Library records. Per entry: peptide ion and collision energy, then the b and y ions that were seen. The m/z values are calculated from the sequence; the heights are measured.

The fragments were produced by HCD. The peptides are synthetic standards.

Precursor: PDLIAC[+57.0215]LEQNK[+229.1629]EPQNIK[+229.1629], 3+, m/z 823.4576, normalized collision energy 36
[213.087, 98] b2|[326.171, 84] b3
[376.276, 100] y1|[439.255, 9] b4
[489.360, 23] y2|[510.292, 9] b5
[603.403, 18] y3|[657.911, 5] y7 2+
[714.932, 21] y8 2+|[731.461, 7] y4
[778.962, 14] y9 2+|[828.514, 62] y5
[843.483, 29] y10 2+|[900.025, 21] y11 2+
[957.557, 14] y6|[980.040, 25] y12 2+
[1015.559, 50] y13 2+|[1072.101, 11] y14 2+

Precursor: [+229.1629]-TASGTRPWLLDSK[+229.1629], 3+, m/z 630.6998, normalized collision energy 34
[331.218, 18] b1|[376.276, 18] y1
[402.232, 45] b6 2+|[463.308, 91] y2
[578.335, 36] y3|[656.882, 9] b10 2+
[691.419, 27] y4|[714.396, 100] b11 2+
[744.922, 18] y11 2+|[780.441, 18] y12 2+
[804.503, 9] y5|[1087.635, 18] y7

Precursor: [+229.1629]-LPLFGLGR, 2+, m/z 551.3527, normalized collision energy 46
[175.119, 63] y1|[232.140, 15] y2
[343.254, 100] b1|[345.224, 7] y3
[402.246, 22] y4|[440.307, 16] b2
[549.314, 27] y5|[553.391, 53] b3
[662.398, 17] y6|[700.460, 16] b4
[757.481, 26] b5|[759.451, 87] y7
[870.565, 1] b6

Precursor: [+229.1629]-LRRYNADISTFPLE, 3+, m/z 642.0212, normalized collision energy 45
[148.060, 15] y1|[261.145, 16] y2
[328.232, 1] b3 2+|[343.254, 2] b1
[358.197, 11] y3|[409.764, 2] b4 2+
[466.785, 5] b5 2+|[499.355, 2] b2
[502.304, 7] b6 2+|[559.817, 100] b7 2+
[616.359, 6] b8 2+|[659.875, 9] b9 2+
[710.399, 7] b10 2+|[783.933, 1] b11 2+

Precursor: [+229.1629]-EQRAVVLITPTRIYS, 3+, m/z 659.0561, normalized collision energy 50
[106.050, 3] y1|[269.113, 11] y2
[320.177, 27] y5 2+|[322.190, 85] b3 2+
[357.708, 36] b4 2+|[359.213, 64] b1
[407.243, 53] b5 2+|[456.777, 75] b6 2+
[487.271, 38] b2|[513.319, 100] b7 2+
[538.298, 11] y4|[569.861, 22] b8 2+
[620.385, 12] b9 2+|[639.346, 10] y5
[643.372, 11] b3|[714.410, 8] b4
[736.399, 26] y6|[813.478, 12] b5
[837.446, 11] y7|[912.546, 18] b6
[950.531, 8] y8|[1025.630, 22] b7
[1063.615, 5] y9|[1162.683, 5] y10

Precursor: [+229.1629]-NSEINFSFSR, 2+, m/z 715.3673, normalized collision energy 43
[175.119, 100] y1|[262.151, 14] y2
[344.213, 32] b1|[409.219, 10] y3
[431.245, 23] b2|[496.251, 11] y4
[560.288, 94] b3|[643.320, 9] y5
[673.372, 42] b4|[757.363, 10] y6
[787.415, 63] b5|[870.447, 20] y7
[934.483, 11] b6|[1021.515, 10] b7
[1086.521, 16] y9|[1255.616, 8] b9

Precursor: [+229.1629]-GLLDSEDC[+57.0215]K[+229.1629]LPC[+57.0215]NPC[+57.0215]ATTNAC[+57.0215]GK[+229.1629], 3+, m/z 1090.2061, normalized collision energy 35
[287.192, 21] b1|[376.276, 24] y1
[400.276, 34] b2|[433.297, 42] y2
[513.360, 24] b3|[593.328, 58] y3
[628.387, 100] b4|[654.816, 11] y10 2+
[664.365, 42] y4|[715.419, 8] b5
[738.892, 87] b9 2+|[778.408, 37] y5
[795.434, 97] b10 2+|[840.379, 13] y13 2+
[843.960, 5] b11 2+|[844.461, 16] b6
[879.456, 45] y6|[923.976, 13] b12 2+
[959.488, 74] b7|[980.503, 50] y7
[980.997, 68] b13 2+|[1029.524, 3] b14 2+
[1051.540, 37] y8|[1075.550, 8] y15 2+
[1109.539, 8] b15 2+|[1119.519, 13] b8
[1145.057, 8] b16 2+|[1155.565, 18] y16 2+
[1195.581, 5] b17 2+|[1211.571, 13] y9
[1213.078, 5] y17 2+|[1303.127, 3] b19 2+
[1308.624, 84] y10|[1321.116, 11] y19 2+
[1422.667, 16] y11|[1476.777, 21] b9
[1582.697, 5] y12|[1589.861, 21] b10
[1679.750, 29] y13

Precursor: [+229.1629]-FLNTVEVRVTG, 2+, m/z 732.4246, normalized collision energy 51
[177.087, 15] y2|[377.239, 95] b1
[432.257, 11] y4|[490.323, 61] b2
[531.325, 35] y5|[604.366, 100] b3
[705.413, 65] b4|[804.482, 15] b5
[860.484, 4] y8|[933.524, 13] b6
[974.527, 3] y9

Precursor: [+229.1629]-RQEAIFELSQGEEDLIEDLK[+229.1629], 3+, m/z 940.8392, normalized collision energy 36
[376.276, 29] y1|[489.360, 31] y2
[552.306, 41] b7 2+|[604.387, 22] y3
[608.848, 10] b8 2+|[643.372, 7] b3
[652.364, 15] b9 2+|[716.393, 14] b10 2+
[733.429, 50] y4|[744.904, 10] b11 2+
[809.425, 18] b12 2+|[827.494, 7] b5
[846.513, 33] y5|[873.947, 16] b13 2+
[931.460, 100] b14 2+|[959.597, 15] y6
[988.002, 18] b15 2+|[1074.624, 6] y7
[1103.605, 17] b7|[1332.710, 7] y9